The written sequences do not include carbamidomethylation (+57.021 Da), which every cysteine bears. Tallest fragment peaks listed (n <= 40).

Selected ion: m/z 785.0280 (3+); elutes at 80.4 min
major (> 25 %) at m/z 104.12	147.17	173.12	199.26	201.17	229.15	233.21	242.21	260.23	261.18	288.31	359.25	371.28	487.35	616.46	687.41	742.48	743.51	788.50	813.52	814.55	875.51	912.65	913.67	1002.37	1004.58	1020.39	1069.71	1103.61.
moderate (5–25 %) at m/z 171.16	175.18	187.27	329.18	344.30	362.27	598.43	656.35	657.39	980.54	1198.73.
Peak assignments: 104.12 imm M; 147.17 y(1); 173.12 a(2); 201.17 b(2); 242.21 y(2)-H2O; 260.23 y(2); 288.31 b(3); 344.30 y(6)^2; 359.25 y(3); 487.35 y(4); 598.43 y(5)-H2O; 616.46 y(5); 687.41 y(6); 788.50 y(7); 875.51 y(8); 1002.37 b(10)-H2O; 1004.58 y(9); 1020.39 b(10); 1103.61 y(10)
Possible peptides:
* AESTDDNGETMVVESTAEQVLK (prob. 0.99)
PTMs: none
Chemical formula: C95H157N25O42S
Mass error: -0.7 ppm
Matched intensity: 57%
Measured neutral mass: 2352.062 Da
Termini: one end was not made by the enzyme

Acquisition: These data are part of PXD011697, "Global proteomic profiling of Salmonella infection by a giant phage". Recorded for this sample: organism: Salmonella enterica serovar Typhimurium; material: cells; medium: M9CA medium with glucose. Enzyme: trypsin. Measurements were performed with Orbitrap Fusion Lumos as the instrument. The fragment scans are low resolution (about ±0.5 m/z).